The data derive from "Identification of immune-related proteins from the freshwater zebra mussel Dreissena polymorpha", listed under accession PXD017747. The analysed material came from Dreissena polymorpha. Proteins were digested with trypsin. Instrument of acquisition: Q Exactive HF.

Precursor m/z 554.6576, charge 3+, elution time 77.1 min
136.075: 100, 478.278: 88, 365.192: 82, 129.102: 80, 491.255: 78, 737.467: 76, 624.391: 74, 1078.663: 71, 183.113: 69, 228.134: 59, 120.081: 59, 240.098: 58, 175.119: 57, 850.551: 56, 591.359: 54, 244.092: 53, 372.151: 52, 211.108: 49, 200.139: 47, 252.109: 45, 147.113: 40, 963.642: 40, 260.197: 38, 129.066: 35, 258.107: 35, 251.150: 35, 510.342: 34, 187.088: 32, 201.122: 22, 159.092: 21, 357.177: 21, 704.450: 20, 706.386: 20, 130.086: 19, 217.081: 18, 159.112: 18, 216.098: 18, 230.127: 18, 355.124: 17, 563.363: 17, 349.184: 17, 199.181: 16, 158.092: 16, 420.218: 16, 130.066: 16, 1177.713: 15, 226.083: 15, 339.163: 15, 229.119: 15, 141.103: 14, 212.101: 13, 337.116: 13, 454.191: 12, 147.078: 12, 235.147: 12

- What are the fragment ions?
  147.11 [y1], 260.20 [y2], 510.34 [y4], 624.39 [y5], 737.47 [y6], 850.55 [y7], 963.64 [y8], 1078.66 [y9], 228.13 [b2], 357.18 [b3], 129.10 [y1-H2O], 130.09 [y1-NH3], 211.11 [b2-NH3], 339.16 [b3-H2O], 200.14 [a2], 365.19 [int. INH], 372.15 [int. NEQ], 478.28 [int. LINH]

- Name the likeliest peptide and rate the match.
  INEQVDLLINHILK - 99%

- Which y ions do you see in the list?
  y1, y2, y4, y5, y6, y7, y8 and y9.